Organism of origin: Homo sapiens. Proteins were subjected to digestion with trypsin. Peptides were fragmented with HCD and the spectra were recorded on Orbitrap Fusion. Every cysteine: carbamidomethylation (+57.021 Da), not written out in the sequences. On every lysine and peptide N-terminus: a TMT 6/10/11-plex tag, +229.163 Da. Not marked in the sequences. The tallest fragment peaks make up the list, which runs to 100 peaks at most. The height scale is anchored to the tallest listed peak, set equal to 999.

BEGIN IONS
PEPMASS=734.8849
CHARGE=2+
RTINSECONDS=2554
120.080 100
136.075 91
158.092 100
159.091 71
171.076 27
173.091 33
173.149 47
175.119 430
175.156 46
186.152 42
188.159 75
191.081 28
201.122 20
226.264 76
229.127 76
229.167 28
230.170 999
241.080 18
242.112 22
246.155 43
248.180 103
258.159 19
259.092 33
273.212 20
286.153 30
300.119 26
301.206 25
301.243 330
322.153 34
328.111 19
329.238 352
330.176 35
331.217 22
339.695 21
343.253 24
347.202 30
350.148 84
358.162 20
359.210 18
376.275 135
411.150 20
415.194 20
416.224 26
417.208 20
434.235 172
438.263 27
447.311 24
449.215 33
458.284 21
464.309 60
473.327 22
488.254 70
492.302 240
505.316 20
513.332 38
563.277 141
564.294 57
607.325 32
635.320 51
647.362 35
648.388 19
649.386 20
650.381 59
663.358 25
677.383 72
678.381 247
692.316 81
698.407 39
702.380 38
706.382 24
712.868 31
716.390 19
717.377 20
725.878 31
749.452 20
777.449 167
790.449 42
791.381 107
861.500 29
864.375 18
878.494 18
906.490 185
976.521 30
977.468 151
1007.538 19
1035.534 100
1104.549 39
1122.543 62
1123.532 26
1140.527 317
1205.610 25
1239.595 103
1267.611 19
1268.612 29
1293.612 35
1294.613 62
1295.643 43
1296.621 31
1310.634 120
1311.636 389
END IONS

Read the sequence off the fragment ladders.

Precursor: m/z 734.8849; charge: 2+; neutral mass: 1467.755 Da.

y-ion series, C-terminus onward, starting at 19.018 (water plus a proton):
y1 175.119: +156.101 = R
y2 246.155: +71.036 = A
y3 347.202: +101.047 = T
y4 434.235: +87.033 = S
y5 563.277: +129.042 = E
y6 692.316: +129.039 = E
y7 791.381: +99.065 = V
y8 977.468: +186.087 = W
y9 1140.527: +163.059 = Y
From the last y ion to the intact peptide (MH+): 328.24 = V with the terminal +229.16

From a start of one proton (1.007), the b ions read from the N-terminal end:
b1 329.238: +328.231 = V with the terminal +229.16
b2 492.302: +163.064 = Y
b3 678.381: +186.079 = W
b4 777.449: +99.068 = V
b5 906.490: +129.041 = E
b6 1035.534: +129.044 = E

The spectrum is assigned to VYWVEESTAR, calculated mass 1467.756 Da.

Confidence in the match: 0.99
Fragment ions: 230.170 is cleaved tag, 175.119 is y_1, 329.238 is b_1, 301.243 is a_1, 1140.527 is y_9, 678.381 is b_3, 492.302 is b_2, 906.490 is b_5, 434.235 is y_4, 777.449 is b_4, 977.468 is y_8, 563.277 is y_5, 791.381 is y_7, 158.092 is y_1-NH3, 1035.534 is b_6, 136.075 is immonium Y, 350.148 is internal-YW, 692.316 is y_6, 229.127 is y_2-NH3, 159.091 is immonium W, 464.309 is a_2, 650.381 is a_3, 246.155 is y_2, 1104.549 is b_7-H2O, 330.176 is y_3-NH3, 322.153 is internal-YW-CO, 449.215 is internal-YWV, 173.091 is internal-TA, 259.092 is internal-EE, 725.878 is p-H2O++, 347.202 is y_3, 286.153 is internal-WV, 416.224 is y_4-H2O, 1205.610 is b_8-H2O, 415.194 is internal-WVE, 358.162 is internal-VEE, 749.452 is a_4, 417.208 is y_4-NH3, 258.159 is internal-WV-CO, 1007.538 is a_6, 878.494 is a_5, 241.080 is internal-EE-H2O